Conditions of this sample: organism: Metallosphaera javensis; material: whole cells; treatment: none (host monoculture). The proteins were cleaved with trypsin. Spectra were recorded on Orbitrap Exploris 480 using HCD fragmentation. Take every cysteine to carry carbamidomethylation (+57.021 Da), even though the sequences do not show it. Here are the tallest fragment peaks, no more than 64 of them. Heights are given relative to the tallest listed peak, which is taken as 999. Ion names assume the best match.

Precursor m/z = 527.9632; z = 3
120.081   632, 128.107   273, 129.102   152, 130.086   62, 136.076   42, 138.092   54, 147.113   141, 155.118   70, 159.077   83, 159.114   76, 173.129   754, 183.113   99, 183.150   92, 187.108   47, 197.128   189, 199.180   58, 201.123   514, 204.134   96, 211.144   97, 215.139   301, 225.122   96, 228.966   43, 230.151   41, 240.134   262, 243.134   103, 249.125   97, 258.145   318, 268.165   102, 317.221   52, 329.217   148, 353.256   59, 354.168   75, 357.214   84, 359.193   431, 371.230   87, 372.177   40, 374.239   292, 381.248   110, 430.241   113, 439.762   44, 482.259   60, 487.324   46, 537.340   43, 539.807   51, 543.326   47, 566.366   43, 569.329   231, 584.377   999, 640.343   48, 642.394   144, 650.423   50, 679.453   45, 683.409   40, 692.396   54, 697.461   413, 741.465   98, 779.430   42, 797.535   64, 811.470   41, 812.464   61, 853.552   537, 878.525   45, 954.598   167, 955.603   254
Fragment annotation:
120.081	imm. F
159.114	a2
187.108	b2
371.230	y7++
430.241	y4
439.762	y8++
539.807	y10++
543.326	y5
642.394	y6
741.465	y7
878.525	y8
Proposed sequence: VSFGIAEHVVIPGTR, probability 0.90
Elemental formula: C72H116N20O20
Calculated monoisotopic mass: 1580.8675 Da
Precursor error: +0.2 ppm
Share of listed intensity explained: 14%
Order not shown by the fragments: V1-S2, F3-I5, A6-E7, P12-R15